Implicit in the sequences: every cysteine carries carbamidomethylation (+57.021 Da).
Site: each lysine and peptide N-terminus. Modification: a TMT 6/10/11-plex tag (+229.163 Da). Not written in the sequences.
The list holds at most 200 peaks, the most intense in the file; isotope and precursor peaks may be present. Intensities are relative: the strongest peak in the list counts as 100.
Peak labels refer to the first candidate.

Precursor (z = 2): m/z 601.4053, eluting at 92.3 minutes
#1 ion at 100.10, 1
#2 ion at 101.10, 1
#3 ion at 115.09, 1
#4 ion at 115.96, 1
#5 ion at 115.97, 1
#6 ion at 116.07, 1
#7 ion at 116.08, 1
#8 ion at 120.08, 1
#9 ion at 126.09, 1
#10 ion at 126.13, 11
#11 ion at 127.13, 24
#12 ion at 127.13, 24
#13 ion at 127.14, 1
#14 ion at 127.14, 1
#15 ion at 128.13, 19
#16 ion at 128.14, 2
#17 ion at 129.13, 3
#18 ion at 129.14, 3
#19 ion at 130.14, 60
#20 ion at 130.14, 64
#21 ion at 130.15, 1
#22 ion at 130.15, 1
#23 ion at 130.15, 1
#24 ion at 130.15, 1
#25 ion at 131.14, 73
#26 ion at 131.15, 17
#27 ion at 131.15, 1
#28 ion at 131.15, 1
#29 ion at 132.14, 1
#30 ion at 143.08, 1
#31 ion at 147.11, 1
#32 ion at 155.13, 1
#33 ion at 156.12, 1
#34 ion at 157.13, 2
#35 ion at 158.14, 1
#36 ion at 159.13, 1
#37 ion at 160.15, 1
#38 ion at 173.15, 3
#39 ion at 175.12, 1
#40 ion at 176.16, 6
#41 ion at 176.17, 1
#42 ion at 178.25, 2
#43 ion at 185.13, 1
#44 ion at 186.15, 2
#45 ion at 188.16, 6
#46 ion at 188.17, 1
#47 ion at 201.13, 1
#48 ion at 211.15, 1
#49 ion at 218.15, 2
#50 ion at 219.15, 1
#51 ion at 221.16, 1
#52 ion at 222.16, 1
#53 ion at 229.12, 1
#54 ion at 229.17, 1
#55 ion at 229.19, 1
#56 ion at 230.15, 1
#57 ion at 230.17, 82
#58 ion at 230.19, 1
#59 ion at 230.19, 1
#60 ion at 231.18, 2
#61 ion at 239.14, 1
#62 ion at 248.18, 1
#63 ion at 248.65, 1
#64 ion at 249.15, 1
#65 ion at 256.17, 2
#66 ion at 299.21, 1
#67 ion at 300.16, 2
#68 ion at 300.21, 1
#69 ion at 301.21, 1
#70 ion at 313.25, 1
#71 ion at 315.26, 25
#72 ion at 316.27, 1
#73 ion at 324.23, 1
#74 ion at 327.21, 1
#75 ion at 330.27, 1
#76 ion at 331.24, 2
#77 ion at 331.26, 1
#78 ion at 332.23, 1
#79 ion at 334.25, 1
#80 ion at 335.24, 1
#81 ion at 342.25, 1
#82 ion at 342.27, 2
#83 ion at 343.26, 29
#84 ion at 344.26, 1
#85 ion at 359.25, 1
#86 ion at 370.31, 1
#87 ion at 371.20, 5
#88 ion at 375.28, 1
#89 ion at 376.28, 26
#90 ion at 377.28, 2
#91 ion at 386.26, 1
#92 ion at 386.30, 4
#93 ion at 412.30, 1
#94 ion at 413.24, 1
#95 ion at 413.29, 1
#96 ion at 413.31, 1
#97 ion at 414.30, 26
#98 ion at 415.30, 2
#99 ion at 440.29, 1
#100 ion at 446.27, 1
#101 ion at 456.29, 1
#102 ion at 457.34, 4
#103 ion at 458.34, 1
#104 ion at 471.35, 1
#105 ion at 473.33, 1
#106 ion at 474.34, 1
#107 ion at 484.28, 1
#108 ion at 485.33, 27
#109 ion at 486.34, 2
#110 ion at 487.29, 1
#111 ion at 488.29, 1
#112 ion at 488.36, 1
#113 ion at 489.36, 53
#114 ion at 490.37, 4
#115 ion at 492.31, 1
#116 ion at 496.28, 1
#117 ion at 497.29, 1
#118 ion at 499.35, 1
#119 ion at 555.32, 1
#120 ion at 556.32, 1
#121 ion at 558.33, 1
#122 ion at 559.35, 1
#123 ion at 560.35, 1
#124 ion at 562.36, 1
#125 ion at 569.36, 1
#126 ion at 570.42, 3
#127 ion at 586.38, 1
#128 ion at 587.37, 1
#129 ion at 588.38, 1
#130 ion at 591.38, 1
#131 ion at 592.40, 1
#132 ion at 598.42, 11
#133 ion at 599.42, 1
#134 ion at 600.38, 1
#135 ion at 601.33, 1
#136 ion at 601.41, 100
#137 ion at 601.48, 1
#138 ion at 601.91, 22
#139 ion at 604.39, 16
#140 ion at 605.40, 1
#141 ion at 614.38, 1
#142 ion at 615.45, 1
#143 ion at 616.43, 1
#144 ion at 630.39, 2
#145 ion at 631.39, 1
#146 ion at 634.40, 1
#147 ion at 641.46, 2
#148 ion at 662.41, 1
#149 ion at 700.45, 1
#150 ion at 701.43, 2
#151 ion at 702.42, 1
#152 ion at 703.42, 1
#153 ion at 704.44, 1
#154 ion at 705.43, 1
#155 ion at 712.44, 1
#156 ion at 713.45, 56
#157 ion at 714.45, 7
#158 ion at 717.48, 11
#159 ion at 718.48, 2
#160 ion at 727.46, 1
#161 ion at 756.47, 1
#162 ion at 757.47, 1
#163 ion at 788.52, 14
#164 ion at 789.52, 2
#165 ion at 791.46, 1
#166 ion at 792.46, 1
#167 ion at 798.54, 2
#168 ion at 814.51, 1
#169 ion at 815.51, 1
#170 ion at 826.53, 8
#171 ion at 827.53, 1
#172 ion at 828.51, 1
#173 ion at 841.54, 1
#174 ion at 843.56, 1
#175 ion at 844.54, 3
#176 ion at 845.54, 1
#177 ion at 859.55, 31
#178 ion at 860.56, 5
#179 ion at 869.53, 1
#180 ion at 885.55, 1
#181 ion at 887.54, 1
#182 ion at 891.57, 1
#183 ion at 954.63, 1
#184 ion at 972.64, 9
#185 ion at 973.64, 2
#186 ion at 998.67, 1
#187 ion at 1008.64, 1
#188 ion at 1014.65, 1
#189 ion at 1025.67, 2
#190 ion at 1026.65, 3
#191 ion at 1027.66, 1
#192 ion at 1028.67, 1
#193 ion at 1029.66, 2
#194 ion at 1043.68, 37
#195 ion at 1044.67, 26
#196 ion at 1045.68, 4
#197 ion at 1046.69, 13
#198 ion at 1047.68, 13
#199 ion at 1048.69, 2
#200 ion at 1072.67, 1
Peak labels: 376.28 [y1], 489.36 [y2], 604.39 [y3], 717.48 [y4], 788.52 [y5], 859.55 [y6], 343.26 [b1], 414.30 [b2], 485.33 [b3], 598.42 [b4], 713.45 [b5], 826.53 [b6], 359.25 [y1-17], 471.35 [y2-18], 586.38 [y3-18], 700.45 [y4-17], 841.54 [y6-18], 315.26 [a1], 386.30 [a2], 457.34 [a3], 570.42 [a4], 798.54 [a6], 592.40 [precursor-18^2], 601.41 [precursor^2], 115.09 [AA-28 internal], 143.08 [AA internal], 157.13 [AL-28 internal], 185.13 [AL internal], 201.13 [LD-28 internal], 229.12 [LD internal], 256.17 [AAL internal], 300.16 [ALD internal], 371.20 [AALD internal], 413.24 [ALDL internal], 230.17 [whole tag], 126.13 [reporter], 127.13 [reporter], 127.13 [reporter], 127.14 [reporter], 127.14 [reporter], 128.13 [reporter], 128.14 [reporter], 129.13 [reporter], 129.14 [reporter], 130.14 [reporter], 130.14 [reporter], 130.15 [reporter], 130.15 [reporter], 131.14 [reporter], 131.15 [reporter], 131.15 [reporter], 131.15 [reporter], 231.18 [whole tag 13C], 316.27 [a1 13C], 344.26 [b1 13C], 377.28 [y1 13C], 415.30 [b2 13C], 458.34 [a3 13C], 486.34 [b3 13C], 490.37 [y2 13C], 599.42 [b4 13C], 601.91 [precursor^2 13C], 605.40 [y3 13C], 714.45 [b5 13C], 718.48 [y4 13C], 789.52 [y5 13C], 827.53 [b6 13C], 860.56 [y6 13C]
Top candidate: LAALDLK - 0.55; alternatively IAALDIK - 0.40
These differ only by I and L, which have the same mass.

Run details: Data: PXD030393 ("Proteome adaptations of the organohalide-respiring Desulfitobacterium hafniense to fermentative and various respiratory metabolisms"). Sample origin: Desulfitobacterium hafniense DCB-2. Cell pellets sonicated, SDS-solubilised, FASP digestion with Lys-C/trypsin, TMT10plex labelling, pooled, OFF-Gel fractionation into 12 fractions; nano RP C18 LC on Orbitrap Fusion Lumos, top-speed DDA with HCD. Sample conditions: strain: DCB-2; material: cells; extract: OFF-Gel peptide fraction; fraction: 07. The peptides result from digestion with trypsin. The fragmentation method was HCD, and the measurements were made on Orbitrap Fusion Lumos.